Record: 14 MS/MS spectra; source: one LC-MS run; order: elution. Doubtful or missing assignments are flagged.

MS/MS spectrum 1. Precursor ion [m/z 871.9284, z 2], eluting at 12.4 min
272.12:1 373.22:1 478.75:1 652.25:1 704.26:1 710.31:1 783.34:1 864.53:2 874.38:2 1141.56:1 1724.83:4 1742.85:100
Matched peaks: y3 (373.22), y8++ (478.75), b11 (1141.56), parent (1742.85)
Proposed sequence: ENSAAVNTPRTDNTPR
Posterior probability: 0.60

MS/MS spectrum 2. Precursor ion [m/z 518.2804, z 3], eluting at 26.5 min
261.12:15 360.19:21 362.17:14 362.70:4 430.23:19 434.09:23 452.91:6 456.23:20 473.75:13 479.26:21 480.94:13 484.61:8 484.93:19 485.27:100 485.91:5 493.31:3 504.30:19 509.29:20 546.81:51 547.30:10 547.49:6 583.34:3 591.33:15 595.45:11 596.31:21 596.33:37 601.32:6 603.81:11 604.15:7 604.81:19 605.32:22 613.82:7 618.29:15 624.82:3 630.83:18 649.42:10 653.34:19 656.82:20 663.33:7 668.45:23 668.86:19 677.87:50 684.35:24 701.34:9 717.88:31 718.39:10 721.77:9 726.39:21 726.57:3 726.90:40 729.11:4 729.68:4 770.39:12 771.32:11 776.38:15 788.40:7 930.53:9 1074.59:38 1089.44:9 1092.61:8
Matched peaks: b3 (362.17), y8++ (546.81), y9++ (596.33), y10-H2O++ (668.86), y10++ (677.87), y11-NH3++ (717.88), y11++ (726.39), y8-H2O (1074.59), y8 (1092.61)
Proposed sequence: TPYVYFDRHKVK
Posterior probability: 0.90

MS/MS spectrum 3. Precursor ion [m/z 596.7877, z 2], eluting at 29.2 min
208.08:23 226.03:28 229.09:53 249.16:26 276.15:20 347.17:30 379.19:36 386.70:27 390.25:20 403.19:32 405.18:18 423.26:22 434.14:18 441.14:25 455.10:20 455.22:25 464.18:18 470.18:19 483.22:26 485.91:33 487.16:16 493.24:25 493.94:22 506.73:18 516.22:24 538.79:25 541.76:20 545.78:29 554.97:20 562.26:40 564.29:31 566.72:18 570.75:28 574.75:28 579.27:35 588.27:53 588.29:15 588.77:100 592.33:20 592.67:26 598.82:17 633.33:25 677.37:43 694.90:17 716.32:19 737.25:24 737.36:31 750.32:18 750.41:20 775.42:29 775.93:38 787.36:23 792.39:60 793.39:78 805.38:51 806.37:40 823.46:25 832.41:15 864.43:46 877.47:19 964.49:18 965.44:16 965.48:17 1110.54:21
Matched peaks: b2 (229.09), y5 (564.29), parent-NH3++ (588.27), y6 (677.37), y7 (792.39), y9 (964.49)
Proposed sequence: NNTADLLC[Carbamidomethyl]SGK
Posterior probability: 0.90

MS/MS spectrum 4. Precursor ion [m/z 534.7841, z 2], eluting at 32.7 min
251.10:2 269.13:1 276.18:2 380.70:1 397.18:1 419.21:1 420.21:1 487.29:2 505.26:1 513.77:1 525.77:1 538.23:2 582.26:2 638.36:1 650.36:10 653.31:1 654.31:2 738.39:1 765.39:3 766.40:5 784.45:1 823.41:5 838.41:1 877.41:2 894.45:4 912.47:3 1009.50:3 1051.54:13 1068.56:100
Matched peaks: a2 (276.18), b3 (419.21), y5 (487.29), parent-H2O++ (525.77), b4 (582.26), y6 (650.36), b5 (653.31), a6 (738.39), y7 (765.39), b6 (766.40), b7 (823.41), b8-NH3 (877.41), b8 (894.45), y8 (912.47), parent (1068.56)
Proposed sequence: RFDYALGAR
Posterior probability: 0.99

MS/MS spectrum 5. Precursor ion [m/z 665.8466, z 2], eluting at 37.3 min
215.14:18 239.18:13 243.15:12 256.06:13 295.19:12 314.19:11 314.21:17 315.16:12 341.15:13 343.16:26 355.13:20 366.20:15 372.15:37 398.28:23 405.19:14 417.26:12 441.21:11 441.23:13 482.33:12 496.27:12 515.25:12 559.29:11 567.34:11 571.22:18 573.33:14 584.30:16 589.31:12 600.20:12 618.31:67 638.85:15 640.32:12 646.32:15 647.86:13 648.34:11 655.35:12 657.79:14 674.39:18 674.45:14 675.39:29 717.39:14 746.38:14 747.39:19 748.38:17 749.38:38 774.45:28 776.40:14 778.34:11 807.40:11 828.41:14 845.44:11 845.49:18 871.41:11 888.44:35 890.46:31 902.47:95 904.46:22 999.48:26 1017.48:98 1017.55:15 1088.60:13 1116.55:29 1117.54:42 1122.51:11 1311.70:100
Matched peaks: b2 (215.14), b3 (314.21), int VEN (343.16), y5 (618.31), y6 (717.39), b8 (828.41), y8-NH3 (871.41), y8 (888.44), y9-H2O (999.48), y9 (1017.48), y10 (1116.55)
Proposed sequence: TLVENGVDINEK
Posterior probability: 0.99

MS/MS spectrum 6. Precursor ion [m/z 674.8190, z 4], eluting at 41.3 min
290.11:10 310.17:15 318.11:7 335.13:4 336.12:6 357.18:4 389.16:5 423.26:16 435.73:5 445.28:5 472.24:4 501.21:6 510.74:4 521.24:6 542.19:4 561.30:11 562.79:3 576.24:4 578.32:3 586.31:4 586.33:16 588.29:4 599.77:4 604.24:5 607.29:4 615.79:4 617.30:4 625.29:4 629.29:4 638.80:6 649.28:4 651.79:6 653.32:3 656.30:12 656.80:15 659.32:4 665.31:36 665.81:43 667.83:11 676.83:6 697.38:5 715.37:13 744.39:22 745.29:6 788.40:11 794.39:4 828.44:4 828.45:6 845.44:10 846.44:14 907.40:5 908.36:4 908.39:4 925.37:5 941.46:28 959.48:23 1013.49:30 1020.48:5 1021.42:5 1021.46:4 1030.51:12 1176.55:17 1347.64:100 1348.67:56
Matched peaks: y2 (310.17), y6 (794.39), b9 (941.46), b18++ (1020.48), y8-NH3 (1021.42)
Proposed sequence: GPSMDPEVKRLAMM[Oxidation]VEDHPYSYK
Posterior probability: 0.30
Other contenders: GPSMDPEVKRLAM[Oxidation]MVEDHPYSYK 0.25; GPSM[Oxidation]DPEVKRLAMMVEDHPYSYK 0.05
These differ only in where the modification sits.

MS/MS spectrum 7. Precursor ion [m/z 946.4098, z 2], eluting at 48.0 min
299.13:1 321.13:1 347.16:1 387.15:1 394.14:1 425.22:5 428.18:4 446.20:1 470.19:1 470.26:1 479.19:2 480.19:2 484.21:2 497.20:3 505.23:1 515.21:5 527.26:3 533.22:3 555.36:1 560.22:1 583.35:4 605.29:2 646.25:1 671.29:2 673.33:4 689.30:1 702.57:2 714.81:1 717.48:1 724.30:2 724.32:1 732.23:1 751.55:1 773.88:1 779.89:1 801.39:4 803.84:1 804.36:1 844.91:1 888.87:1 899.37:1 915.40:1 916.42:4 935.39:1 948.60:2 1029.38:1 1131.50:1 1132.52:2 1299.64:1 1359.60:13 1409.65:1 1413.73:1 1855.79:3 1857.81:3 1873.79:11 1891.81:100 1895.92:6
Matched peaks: int TGTS (347.16), y3 (425.22), b5-H2O (428.18), b5 (446.20), b6-H2O (515.21), b6 (533.22), y12-H2O++ (671.29), y5 (673.33), y13-H2O++ (714.81), y7 (801.39), y8 (916.42), y10 (1131.50), y12 (1359.60), parent (1891.81)
Proposed sequence: EGTGTSPMNTDGAFTSYR
Posterior probability: 0.90

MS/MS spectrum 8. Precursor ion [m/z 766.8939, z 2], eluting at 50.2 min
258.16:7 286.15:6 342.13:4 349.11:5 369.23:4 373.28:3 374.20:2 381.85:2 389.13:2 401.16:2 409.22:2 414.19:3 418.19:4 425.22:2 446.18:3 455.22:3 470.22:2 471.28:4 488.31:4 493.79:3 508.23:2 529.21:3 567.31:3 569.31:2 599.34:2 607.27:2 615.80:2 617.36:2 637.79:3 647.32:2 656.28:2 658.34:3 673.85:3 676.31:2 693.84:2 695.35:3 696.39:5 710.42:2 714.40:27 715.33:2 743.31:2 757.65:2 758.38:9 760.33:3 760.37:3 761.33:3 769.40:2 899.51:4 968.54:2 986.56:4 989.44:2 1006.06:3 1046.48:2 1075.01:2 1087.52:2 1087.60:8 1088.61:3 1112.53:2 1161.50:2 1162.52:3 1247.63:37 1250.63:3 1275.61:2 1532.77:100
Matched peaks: a2 (258.16), b2 (286.15), int PED (342.13), int C[Carbamidomethyl]TS (349.11), y3 (373.28), int TSGK (374.20), a3 (418.19), b3 (446.18), int PEDL (455.22), y4-NH3 (471.28), y4 (488.31), y9++ (493.79), b4-H2O (529.21), y5-H2O (599.34), y11-NH3++ (615.80), y5 (617.36), y12++ (673.85), b12++ (693.84), y6-H2O (696.39), y6 (714.40), parent-NH3++ (758.38), y8 (899.51), y9-H2O (968.54), y9 (986.56), y10 (1087.60), y11 (1247.63), parent (1532.77)
Proposed sequence: WVC[Carbamidomethyl]TSGKPEDLLK
Posterior probability: 0.99

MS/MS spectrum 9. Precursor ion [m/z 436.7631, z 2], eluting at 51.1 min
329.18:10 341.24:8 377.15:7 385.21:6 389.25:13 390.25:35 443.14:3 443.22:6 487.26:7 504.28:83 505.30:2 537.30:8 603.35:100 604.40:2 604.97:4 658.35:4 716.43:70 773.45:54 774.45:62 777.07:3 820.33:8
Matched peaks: y3 (389.25), y4-NH3 (487.26), y4 (504.28), y5 (603.35), y6 (716.43), y7 (773.45)
Proposed sequence: VGIVDLTR
Posterior probability: 0.99

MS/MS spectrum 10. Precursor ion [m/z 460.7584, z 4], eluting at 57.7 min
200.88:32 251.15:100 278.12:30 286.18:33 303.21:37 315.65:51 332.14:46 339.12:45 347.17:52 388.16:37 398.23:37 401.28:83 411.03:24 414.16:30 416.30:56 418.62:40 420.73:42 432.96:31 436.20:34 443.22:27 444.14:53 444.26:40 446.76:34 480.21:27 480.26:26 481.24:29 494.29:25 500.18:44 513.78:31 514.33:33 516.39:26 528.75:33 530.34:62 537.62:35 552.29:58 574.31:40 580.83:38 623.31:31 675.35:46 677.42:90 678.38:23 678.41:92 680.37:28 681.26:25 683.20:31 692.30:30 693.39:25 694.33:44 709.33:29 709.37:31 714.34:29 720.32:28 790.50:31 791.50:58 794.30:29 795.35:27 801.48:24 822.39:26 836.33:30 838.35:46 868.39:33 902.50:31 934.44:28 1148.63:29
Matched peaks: y2-NH3 (286.18), y2 (303.21), y3 (416.30), y4 (530.34), y9++ (574.31), b6 (693.39), y7-NH3 (902.50)
Proposed sequence: VIETHLNNELFNLKR
Posterior probability: 0.90

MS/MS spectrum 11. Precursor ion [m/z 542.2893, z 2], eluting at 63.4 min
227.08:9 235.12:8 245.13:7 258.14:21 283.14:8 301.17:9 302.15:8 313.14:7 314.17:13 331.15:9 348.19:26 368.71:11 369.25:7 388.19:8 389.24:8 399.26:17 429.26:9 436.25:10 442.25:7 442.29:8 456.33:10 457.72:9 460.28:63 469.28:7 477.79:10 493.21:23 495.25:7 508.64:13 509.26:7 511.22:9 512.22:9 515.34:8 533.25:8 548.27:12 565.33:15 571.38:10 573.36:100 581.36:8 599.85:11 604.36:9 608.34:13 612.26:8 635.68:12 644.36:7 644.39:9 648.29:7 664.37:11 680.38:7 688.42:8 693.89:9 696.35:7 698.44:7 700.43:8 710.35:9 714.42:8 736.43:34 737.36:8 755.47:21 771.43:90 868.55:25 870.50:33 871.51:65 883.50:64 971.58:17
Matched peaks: y2-H2O (258.14), int ALE (314.17), y6++ (368.71), y3 (389.24), y7++ (442.25), y4 (460.28), b4-H2O (493.21), b4 (511.22), y5 (573.36), y6 (736.43), y7 (883.50)
Proposed sequence: EAFYIALEK
Posterior probability: 0.99

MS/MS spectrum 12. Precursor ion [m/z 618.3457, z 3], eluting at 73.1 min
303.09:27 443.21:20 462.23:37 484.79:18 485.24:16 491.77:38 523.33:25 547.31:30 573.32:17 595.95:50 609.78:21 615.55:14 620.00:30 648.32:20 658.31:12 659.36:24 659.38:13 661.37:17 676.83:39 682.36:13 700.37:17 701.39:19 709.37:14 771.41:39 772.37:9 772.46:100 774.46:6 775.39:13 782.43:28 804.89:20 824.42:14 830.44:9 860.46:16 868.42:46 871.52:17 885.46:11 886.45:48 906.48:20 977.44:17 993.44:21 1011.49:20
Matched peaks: y9++ (484.79), int PVIVN (523.33), y6 (659.36), b7-H2O (682.36), b7 (700.37), b8 (771.41), y7 (772.46), b9-NH3 (868.42), y8 (871.52), b9 (885.46)
Proposed sequence: LPTGPYAANPVIVNALDK
Posterior probability: 0.90

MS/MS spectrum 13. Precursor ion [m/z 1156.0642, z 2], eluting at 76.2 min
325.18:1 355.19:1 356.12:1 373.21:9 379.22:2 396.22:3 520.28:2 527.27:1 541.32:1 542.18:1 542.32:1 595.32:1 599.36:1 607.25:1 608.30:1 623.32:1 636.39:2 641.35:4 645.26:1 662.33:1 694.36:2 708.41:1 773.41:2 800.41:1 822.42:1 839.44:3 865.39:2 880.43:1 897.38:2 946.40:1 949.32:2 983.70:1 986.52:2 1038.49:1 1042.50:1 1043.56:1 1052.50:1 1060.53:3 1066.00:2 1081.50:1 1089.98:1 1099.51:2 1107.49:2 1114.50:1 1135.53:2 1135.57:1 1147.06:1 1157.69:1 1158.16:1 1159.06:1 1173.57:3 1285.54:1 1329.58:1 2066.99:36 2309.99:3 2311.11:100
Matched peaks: y3-H2O (355.19), y3 (373.21), int PNIA (396.22), y4 (520.28), int PNIAAQ (595.32), b6-NH3 (623.32), b7-NH3 (694.36), b8-NH3 (822.42), b8 (839.44), y7 (880.43), b9 (986.52), y9 (1052.50), y20++ (1099.51), parent-H2O++ (1147.06), y19 (2066.99), parent (2311.11)
Proposed sequence: IMPNIAAQFGESATC[Carbamidomethyl]ISFPEK
Posterior probability: 0.90

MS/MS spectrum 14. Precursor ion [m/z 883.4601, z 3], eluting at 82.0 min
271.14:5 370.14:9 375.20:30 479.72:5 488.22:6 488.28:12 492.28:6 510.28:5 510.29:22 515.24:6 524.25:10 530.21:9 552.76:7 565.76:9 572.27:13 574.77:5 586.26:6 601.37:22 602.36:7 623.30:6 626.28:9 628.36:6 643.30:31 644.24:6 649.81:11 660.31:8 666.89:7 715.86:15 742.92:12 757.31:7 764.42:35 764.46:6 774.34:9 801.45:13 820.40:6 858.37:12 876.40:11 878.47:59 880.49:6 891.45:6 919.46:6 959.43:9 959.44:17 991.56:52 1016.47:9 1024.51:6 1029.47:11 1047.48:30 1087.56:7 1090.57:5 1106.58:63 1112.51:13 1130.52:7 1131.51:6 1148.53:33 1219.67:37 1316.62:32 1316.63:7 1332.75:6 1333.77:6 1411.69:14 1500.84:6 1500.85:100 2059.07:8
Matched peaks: y3 (375.20), y4 (488.28), int PAIID (510.29), b6 (572.27), y5 (601.37), b7-NH3 (626.28), b7 (643.30), y11++ (666.89), b8-NH3 (757.31), y6 (764.42), b8 (774.34), y14++ (801.45), b9-NH3 (858.37), y7 (878.47), y8 (991.56), b11-H2O (1029.47), b11 (1047.48), y9 (1106.58), b12-H2O (1130.52), b12-NH3 (1131.51), b12 (1148.53), y10 (1219.67), b14 (1316.62), y11 (1332.75), b15-H2O (1411.69), y13 (1500.85), y19-H2O (2059.07)
Proposed sequence: IADNSAAMTTATPAIIDINYILAER
Posterior probability: 0.99

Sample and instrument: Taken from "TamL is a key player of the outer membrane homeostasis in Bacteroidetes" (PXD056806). The sample under study is from Flavobacterium johnsoniae. Experimental condition: medium: CYE medium. The protein sample was treated with trypsin for digestion. Measured on timsTOF Pro.